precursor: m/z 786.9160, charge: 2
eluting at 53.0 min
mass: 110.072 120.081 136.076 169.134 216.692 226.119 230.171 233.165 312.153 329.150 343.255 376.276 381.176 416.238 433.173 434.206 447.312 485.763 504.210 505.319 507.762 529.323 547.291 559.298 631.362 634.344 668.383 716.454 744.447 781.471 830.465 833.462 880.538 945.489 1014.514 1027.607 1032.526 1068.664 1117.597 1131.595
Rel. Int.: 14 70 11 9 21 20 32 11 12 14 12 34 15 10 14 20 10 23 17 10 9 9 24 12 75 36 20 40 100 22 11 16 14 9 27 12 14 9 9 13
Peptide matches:
1. (tmt)-M(ox)LGSPVDSVLFY: very high
Formula: C70[13C]4H114N13[15N]O21S
Monoisotopic mass: 1571.8108 Da
Mass error: +4.2 ppm
Bond coverage: 6 of 11
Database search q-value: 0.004
Species: Rattus norvegicus
Order taken from the database: M1-S4, P5-V6, F11-Y12
Fragment annotation:
  120.08 Imm-F
  136.08 Imm-Y
  230.17 whole tag
  329.15 y2
  634.34 b4
  830.47 b6
  945.49 b7
  1014.51 b8-H2O
  1032.53 b8
  1131.60 b9

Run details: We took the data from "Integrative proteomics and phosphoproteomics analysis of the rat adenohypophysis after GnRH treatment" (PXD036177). This sample is of Rattus norvegicus origin. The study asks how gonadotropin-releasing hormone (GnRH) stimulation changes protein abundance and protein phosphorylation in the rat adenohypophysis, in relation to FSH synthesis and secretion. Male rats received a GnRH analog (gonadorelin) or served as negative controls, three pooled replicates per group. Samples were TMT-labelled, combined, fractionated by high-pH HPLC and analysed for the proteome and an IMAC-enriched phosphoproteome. Conditions of this sample: material: adenohypophysis; multiplexed conditions: negative control and GnRH (gonadorelin) treated. The proteins had been digested by trypsin. Fragment spectra were generated by HCD and measured on Q Exactive HF.